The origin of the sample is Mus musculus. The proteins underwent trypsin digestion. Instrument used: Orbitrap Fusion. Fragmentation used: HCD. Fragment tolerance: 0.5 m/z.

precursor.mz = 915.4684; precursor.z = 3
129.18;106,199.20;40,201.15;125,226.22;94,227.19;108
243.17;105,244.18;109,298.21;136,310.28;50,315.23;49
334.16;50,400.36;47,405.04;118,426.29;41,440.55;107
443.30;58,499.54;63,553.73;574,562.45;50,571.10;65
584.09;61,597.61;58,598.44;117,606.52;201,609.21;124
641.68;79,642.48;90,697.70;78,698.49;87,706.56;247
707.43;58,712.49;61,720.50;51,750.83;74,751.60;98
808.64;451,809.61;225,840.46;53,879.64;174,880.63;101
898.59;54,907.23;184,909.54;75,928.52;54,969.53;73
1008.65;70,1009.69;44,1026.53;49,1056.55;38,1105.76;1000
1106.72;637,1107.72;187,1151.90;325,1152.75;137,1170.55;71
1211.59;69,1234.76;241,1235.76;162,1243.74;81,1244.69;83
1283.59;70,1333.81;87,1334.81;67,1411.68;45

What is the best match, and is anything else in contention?
AENKPGDENANAAEVEPEAPLVVRPK (high, 99%)

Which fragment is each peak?
129.18 y1-H2O, 201.15 b2, 226.22 y2-H2O, 227.19 y2-NH3, 244.18 y2, 298.21 b3-NH3, 315.23 b3, 400.36 y3, 405.04 y7^2+, 426.29 b4-NH3, 440.55 y8^2+, 443.30 b4, 553.73 y10^2+, 598.44 y5, 606.52 b12^2+, 706.56 b14^2+, 712.49 b7, 808.64 y7, 809.61 y7 isotope, 879.64 y8, 880.63 y8 isotope, 909.54 precursor-H2O^3+, 1026.53 b10, 1105.76 y10, 1106.72 y10 isotope, 1151.90 y22^2+, 1211.59 b12, 1234.76 y11, 1235.76 y11 isotope, 1333.81 y12, 1334.81 y12 isotope, 1411.68 b14

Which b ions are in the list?
b2, b3, b4, b7, b10, b12 and b14.

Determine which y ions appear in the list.
y2, y3, y5, y7, y8, y10, y11, y12 and y22.

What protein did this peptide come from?
G-protein coupled receptor-associated sorting protein 1 (Gprasp1, Q5U4C1), residues 14 to 39.

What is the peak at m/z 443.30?
The annotation at m/z 443.30 is b4, which stands for the first 4 residues (AENK), charge 1+.